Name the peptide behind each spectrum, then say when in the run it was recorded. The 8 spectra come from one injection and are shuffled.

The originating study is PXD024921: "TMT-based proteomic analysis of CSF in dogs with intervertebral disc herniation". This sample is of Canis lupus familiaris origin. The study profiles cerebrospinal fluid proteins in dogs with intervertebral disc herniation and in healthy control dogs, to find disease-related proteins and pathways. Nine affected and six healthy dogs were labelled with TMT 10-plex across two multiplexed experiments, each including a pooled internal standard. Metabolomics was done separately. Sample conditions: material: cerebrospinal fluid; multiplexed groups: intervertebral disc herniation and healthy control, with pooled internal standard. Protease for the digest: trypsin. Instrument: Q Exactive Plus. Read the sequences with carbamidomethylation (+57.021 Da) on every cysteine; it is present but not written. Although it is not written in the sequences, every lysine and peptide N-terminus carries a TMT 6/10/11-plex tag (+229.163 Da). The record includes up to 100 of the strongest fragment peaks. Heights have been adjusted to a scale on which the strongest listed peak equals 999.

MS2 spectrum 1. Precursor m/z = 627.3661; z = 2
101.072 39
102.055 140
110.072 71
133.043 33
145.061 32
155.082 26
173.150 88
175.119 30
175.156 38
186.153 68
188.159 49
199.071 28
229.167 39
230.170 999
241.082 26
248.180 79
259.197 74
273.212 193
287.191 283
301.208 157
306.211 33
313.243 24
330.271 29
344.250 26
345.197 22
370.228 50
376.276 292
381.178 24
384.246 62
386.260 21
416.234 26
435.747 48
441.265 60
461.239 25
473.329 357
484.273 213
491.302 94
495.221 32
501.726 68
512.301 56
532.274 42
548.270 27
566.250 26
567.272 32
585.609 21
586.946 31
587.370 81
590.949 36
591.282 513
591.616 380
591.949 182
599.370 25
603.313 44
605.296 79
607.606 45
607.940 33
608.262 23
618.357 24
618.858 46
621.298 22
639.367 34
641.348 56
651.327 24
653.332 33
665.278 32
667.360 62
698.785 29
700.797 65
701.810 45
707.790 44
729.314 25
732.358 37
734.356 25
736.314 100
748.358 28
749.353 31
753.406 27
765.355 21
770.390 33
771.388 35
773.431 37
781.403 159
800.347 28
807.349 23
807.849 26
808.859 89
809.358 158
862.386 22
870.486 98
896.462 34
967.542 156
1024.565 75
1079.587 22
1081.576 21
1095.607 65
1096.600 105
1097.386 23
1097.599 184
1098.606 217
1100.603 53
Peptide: GPPGENPK 0.98
Fragment annotation:
imm(E)	102.055
whole tag	230.170
a1	259.197
b1	287.191
y1	376.276
int(PPGE)	381.178
b2	384.246
y6^2+	435.747
y2	473.329
y7^2+	484.273
int(PPGEN)	495.221
y3	587.370
prec-H2O^2+	618.357
prec-NH3^2+	618.858
a5	639.367
b5	667.360
a6	753.406
y5	773.431
b6	781.403
y6	870.486
y7	967.542
Eluted at 44.9 min

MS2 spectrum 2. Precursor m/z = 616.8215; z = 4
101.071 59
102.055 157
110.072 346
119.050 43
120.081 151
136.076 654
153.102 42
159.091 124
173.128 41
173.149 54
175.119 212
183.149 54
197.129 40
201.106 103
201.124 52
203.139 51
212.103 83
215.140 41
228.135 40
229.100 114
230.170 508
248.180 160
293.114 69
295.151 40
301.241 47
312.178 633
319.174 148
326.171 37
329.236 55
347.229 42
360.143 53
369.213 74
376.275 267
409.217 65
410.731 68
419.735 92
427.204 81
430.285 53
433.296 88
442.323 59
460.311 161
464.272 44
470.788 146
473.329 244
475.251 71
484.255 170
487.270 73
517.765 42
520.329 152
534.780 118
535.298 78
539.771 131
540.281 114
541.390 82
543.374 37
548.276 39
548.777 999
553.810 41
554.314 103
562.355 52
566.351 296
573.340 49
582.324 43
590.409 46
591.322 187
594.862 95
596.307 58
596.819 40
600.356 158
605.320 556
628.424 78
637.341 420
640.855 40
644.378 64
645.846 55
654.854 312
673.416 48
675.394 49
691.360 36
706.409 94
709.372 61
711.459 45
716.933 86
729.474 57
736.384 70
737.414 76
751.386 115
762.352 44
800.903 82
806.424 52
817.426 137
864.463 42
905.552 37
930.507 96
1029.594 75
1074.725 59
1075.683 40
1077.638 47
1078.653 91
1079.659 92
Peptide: EGAIHTEEIVYELNPLDHR 0.99
Fragment annotation:
imm(E)	102.055
imm(H)	110.072
imm(Y)	136.076
y1	175.119
int(NP)	212.103
int(LN)	228.135
whole tag	230.170
int(YE)	293.114
y2-NH3	295.151
y2	312.178
y5^2+	319.174
int(PLD)	326.171
int(TEE)	360.143
b5^2+	369.213
b6-H2O^2+	410.731
b6^2+	419.735
y3	427.204
b7-H2O^2+	475.251
b7^2+	484.255
b3	487.270
b8-H2O^2+	539.771
b8^2+	548.777
b9-H2O^2+	596.307
b4	600.356
b9^2+	605.320
y5	637.341
b10-H2O^2+	645.846
b10^2+	654.854
b11^2+	736.384
b5	737.414
y6	751.386
b12^2+	800.903
y7	864.463
Eluted at 83.5 min

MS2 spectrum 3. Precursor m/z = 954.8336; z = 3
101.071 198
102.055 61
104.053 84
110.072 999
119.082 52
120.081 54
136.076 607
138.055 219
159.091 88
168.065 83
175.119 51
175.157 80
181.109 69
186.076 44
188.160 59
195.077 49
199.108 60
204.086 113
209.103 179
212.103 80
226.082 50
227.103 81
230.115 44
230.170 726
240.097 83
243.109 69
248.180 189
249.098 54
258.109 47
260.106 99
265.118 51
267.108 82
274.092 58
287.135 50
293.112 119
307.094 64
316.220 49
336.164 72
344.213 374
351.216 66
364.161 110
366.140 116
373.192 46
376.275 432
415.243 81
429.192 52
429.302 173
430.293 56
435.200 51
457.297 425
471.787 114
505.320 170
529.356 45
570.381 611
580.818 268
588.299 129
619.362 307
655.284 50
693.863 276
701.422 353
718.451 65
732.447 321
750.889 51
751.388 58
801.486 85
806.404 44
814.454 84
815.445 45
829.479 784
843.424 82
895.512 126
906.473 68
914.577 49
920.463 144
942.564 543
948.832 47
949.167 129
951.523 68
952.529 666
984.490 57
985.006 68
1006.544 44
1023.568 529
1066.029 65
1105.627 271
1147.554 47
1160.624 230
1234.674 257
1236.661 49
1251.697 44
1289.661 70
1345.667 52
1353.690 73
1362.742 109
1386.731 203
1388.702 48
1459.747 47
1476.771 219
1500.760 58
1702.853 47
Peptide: NILMQLYEQNPEHAGYLNEK 0.99
Fragment annotation:
imm(Q)	101.071
imm(E)	102.055
imm(M)	104.053
imm(H)	110.072
imm(Y)	136.076
int(HA-CO)	181.109
int(PE-CO)	199.108
int(HA)	209.103
int(NP)	212.103
int(PE)	227.103
int(EQ-CO)	230.115
whole tag	230.170
int(EQ-H2O)	240.097
int(QN)	243.109
int(EH-H2O)	249.098
int(EQ)	258.109
int(MQ)	260.106
int(YE-CO)	265.118
int(EH)	267.108
int(YE)	293.112
a1	316.220
b1	344.213
int(PEH)	364.161
int(LMQ)	373.192
y1	376.275
a2	429.302
int(PEHA)	435.200
b2	457.297
y2	505.320
b3	570.381
y8^2+	580.818
y3	619.362
int(PEHAGY)	655.284
y10^2+	693.863
b4	701.422
y4	732.447
y11^2+	750.889
y11^2+ M+1	751.388
a5	801.486
y12-NH3^2+	806.404
b5	829.479
y5	895.512
b13^2+	920.463
b6	942.564
prec-H2O^3+	948.832
prec-NH3^3+	949.167
y6	952.529
b15^2+	984.490
y7-NH3	1006.544
y7	1023.568
b16^2+	1066.029
b7	1105.627
y8	1160.624
b8	1234.674
y9	1289.661
b9	1362.742
y10	1386.731
b10-NH3	1459.747
b10	1476.771
y11	1500.760
b12	1702.853
Eluted at 87.3 min

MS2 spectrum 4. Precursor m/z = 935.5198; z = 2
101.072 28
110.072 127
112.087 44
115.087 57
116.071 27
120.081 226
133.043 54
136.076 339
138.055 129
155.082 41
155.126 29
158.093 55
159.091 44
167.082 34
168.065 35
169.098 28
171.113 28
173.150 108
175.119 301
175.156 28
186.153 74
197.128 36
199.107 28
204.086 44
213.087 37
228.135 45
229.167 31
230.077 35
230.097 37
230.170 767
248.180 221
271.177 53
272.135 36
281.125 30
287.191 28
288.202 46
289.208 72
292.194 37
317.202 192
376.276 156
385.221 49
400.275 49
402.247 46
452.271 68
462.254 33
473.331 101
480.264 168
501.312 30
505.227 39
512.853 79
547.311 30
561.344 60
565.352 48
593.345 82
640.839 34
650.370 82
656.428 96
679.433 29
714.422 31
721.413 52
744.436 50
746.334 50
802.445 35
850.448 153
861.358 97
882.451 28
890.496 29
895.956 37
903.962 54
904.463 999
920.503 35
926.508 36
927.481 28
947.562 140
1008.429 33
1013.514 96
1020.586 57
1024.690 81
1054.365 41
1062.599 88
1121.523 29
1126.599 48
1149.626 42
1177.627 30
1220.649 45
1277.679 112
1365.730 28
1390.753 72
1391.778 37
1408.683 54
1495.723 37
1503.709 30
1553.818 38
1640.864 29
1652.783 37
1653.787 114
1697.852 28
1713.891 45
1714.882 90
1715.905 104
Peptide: SYLGAEYITAVANLR 0.99
Fragment annotation:
imm(R-NH3)	112.087
imm(Y)	136.076
y1-NH3	158.093
y1	175.119
whole tag	230.170
y2-NH3	271.177
y2	288.202
a1	289.208
b1	317.202
y3-NH3	385.221
y3	402.247
a2	452.271
b2-H2O	462.254
b2	480.264
a3	565.352
b3	593.345
b4	650.370
b5	721.413
y7	744.436
b6	850.448
prec-H2O^2+	926.508
b7	1013.514
y9	1020.586
b8	1126.599
y10	1149.626
y11	1220.649
y12	1277.679
y13	1390.753
y14	1553.818
Eluted at 94.6 min

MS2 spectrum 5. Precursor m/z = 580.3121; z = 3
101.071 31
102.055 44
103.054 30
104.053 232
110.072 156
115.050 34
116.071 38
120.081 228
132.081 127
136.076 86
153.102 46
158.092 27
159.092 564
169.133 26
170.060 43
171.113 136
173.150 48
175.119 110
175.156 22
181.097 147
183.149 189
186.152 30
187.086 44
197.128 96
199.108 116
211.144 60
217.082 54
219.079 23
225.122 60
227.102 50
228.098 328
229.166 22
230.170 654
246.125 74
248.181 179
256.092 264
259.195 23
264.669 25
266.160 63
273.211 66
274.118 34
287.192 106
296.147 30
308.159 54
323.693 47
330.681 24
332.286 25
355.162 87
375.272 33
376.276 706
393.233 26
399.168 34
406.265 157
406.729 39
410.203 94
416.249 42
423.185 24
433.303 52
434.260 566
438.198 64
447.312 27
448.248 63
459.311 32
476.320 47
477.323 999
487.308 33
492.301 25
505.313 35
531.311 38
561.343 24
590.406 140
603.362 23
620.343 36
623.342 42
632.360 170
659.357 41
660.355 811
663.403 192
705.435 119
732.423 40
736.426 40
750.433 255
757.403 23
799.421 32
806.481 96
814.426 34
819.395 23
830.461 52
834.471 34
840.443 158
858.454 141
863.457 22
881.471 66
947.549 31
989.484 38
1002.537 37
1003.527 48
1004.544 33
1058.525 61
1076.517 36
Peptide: GFPEPTMSWTK 0.99
Fragment annotation:
imm(E)	102.055
imm(M)	104.053
imm(F)	120.081
imm(W)	159.092
int(PT-CO)	171.113
int(PT-H2O)	181.097
int(PT)	199.108
int(MS)	219.079
int(PE)	227.102
whole tag	230.170
int(SW-CO)	246.125
a1	259.195
int(SW)	274.118
b1	287.192
y3-NH3^2+	323.693
y1	376.276
a2	406.265
b2-H2O	416.249
b2	434.260
y2-H2O	459.311
y2	477.323
b3	531.311
a4	632.360
b4	660.355
y3	663.403
y4-H2O	732.423
y4	750.433
b5	757.403
a6	830.461
b6-H2O	840.443
b6	858.454
y5-H2O	863.457
y5	881.471
b7	989.484
b8-H2O	1058.525
b8	1076.517
Eluted at 84.1 min

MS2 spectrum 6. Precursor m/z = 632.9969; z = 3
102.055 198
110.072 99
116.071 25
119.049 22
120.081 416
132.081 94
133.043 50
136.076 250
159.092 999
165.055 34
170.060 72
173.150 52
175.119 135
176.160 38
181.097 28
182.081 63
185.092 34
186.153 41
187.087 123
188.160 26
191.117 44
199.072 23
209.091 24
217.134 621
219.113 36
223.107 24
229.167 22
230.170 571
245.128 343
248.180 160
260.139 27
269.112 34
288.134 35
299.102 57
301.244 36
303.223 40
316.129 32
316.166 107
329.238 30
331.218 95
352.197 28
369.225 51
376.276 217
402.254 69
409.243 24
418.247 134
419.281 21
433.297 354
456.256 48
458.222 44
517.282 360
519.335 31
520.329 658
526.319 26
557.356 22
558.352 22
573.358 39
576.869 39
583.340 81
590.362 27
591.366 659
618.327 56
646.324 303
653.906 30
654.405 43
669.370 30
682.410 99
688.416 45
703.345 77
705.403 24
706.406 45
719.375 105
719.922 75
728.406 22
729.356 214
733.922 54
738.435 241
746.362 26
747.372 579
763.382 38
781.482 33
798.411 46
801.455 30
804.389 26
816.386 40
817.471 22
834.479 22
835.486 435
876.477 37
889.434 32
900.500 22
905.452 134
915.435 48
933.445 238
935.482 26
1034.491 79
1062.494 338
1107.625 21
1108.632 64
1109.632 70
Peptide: TADETWEPFASGK 0.99
Fragment annotation:
imm(E)	102.055
imm(F)	120.081
imm(W)	159.092
int(FA-CO)	191.117
int(PF-CO)	217.134
int(FA)	219.113
whole tag	230.170
int(PF)	245.128
int(TW-CO)	260.139
int(TW)	288.134
a1	303.223
int(WE)	316.129
int(PFA)	316.166
b1	331.218
y1	376.276
b2	402.254
y6-H2O^2+	409.243
y6^2+	418.247
y2	433.297
b3	517.282
y3	520.329
y4-H2O	573.358
y4	591.366
a4	618.327
b4	646.324
a5	719.375
b5-H2O	729.356
y5	738.435
b5	747.372
y6-H2O	817.471
y6	835.486
a6	905.452
b6-H2O	915.435
b6	933.445
b7	1062.494
Eluted at 80.2 min

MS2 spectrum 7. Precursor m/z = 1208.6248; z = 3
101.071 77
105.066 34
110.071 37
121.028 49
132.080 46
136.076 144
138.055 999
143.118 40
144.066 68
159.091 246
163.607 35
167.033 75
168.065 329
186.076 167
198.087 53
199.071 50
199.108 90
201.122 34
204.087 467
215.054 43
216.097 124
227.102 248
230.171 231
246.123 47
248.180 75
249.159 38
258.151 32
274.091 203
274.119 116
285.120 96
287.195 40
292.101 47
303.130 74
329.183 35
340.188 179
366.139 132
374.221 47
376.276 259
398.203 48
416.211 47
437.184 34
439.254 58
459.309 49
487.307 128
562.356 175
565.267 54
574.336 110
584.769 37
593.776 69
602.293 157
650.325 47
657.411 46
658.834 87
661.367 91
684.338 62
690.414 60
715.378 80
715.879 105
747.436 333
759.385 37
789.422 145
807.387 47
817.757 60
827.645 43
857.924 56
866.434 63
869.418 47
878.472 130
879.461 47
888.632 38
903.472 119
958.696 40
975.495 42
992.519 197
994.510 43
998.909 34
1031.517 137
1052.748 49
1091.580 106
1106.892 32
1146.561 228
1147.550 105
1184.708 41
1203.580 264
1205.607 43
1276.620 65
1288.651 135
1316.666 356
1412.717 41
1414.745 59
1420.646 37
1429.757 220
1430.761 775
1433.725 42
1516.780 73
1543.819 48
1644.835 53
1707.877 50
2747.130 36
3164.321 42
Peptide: GSLSSQNQDGILSQSWYIPELVNMGQWK 0.99
Fragment annotation:
imm(Q)	101.071
imm(Y)	136.076
imm(W)	159.091
int(SQ-H2O)	198.087
int(PE-CO)	199.108
int(SL)	201.122
int(SQ)	216.097
int(PE)	227.102
whole tag	230.171
int(SW-CO)	246.123
int(SW)	274.119
int(SSQ-H2O)	285.120
b1	287.195
int(SSQ)	303.130
int(LSQ)	329.183
int(IPE)	340.188
b2	374.221
y1	376.276
int(LSSQ)	416.211
int(SWY)	437.184
int(PELV)	439.254
a3	459.309
b3	487.307
y2	562.356
b4	574.336
b5	661.367
int(PELVNM)	684.338
y3	690.414
y10^2+	715.879
y4	747.436
b6	789.422
y5	878.472
b7	903.472
y6-NH3	975.495
y6	992.519
b8	1031.517
y7	1091.580
b9	1146.561
b10	1203.580
y20-NH3^2+	1288.651
b11	1316.666
b12-NH3	1412.717
b12	1429.757
y10	1430.761
b13	1516.780
b14	1644.835
Eluted at 111.7 min

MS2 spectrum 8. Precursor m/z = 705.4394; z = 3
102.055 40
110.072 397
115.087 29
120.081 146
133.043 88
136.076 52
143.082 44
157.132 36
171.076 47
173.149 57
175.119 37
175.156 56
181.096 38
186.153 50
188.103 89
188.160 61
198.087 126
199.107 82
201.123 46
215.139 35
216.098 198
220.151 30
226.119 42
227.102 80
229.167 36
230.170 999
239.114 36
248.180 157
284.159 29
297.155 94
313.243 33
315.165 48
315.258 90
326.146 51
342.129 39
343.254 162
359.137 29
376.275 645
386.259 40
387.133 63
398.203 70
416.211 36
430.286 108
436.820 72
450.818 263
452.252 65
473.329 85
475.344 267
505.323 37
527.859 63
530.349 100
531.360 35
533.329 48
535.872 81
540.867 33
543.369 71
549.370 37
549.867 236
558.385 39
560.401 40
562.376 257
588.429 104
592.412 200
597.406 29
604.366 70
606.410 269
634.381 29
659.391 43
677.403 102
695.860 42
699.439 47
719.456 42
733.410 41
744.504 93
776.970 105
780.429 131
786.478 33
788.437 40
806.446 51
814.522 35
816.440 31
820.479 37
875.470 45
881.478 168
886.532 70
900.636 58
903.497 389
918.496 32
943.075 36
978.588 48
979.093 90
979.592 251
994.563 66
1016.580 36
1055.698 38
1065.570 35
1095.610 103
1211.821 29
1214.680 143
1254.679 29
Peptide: LSLKPTLPEDSVK 0.99
Fragment annotation:
imm(E)	102.055
whole tag	230.170
a1	315.258
int(PED)	342.129
b1	343.254
y1	376.275
b2	430.286
b4^2+	450.818
y6^2+	452.252
y2	475.344
b6-H2O^2+	540.867
b3	543.369
b6^2+	549.867
y3	562.376
b7-H2O^2+	597.406
b7^2+	606.410
y4-H2O	659.391
y4	677.403
prec-H2O^3+	699.439
b9^2+	719.456
b10^2+	776.970
y10^2+	786.478
y5-H2O	788.437
y5	806.446
b11^2+	820.479
y12^2+	886.532
y6	903.497
y7	1016.580
b7	1211.821
y9	1214.680
Eluted at 74.6 min